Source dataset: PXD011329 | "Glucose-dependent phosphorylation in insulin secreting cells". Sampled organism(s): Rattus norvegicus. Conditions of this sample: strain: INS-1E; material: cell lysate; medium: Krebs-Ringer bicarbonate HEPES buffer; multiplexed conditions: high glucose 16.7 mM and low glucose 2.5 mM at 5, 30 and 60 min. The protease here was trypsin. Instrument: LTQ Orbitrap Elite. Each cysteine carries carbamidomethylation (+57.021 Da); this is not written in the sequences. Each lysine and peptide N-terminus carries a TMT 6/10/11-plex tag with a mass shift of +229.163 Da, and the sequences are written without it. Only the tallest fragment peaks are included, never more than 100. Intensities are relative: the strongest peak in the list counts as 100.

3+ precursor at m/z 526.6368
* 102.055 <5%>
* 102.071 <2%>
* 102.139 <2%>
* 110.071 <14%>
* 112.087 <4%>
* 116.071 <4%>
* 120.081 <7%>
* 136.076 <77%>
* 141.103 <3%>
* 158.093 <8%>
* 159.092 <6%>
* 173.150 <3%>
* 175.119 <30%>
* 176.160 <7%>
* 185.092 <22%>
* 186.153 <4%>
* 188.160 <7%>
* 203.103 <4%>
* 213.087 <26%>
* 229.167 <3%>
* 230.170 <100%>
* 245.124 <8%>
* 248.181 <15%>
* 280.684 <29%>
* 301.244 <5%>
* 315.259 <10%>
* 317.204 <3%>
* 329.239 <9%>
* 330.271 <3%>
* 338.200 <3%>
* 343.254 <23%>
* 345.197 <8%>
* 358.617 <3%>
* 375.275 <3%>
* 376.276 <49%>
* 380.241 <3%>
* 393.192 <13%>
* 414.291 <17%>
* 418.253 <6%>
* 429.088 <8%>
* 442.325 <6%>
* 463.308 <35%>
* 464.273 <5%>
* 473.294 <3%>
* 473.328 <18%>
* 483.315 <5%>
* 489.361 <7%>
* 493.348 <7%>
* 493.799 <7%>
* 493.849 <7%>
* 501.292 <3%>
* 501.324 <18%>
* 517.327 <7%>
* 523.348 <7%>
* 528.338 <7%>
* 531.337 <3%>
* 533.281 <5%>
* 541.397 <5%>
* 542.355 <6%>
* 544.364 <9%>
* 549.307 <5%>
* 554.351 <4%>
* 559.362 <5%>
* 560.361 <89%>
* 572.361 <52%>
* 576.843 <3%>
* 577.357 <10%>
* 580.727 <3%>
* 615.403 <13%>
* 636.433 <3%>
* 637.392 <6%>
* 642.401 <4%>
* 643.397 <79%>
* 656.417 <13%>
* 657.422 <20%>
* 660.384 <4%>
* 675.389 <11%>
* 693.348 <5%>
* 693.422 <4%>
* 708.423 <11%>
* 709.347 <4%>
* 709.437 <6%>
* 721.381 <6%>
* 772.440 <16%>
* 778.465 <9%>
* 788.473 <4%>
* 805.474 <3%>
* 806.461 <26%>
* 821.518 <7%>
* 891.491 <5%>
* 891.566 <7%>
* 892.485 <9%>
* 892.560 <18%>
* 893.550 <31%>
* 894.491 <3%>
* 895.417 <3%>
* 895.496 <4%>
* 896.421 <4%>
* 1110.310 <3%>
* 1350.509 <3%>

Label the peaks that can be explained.
376.276 = y1 +K | 463.308 = y2 +S | 560.361 = y3 +P | 280.684 = y3++ | 675.389 = y4 +D | 338.200 = y4++ | 772.440 = y5 +P | 343.254 = b1 +L | 414.291 = b2 +A | 501.324 = b3 +S | 572.361 = b4 +A | 643.397 = b5 +A | 806.461 = b6 +Y | 542.355 = y3-H2O | 483.315 = b3-H2O | 554.351 = b4-H2O | 315.259 = a1 | 473.328 = a3 | 544.364 = a4 | 615.403 = a5 | 778.465 = a6 | 185.092 = int PS | 213.087 = int PD | 136.076 = immonium Y | 230.170 = cleaved tag

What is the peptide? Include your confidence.
* LASAAYPDPSK (confident)

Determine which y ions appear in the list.
y1, y2, y3, y4 and y5.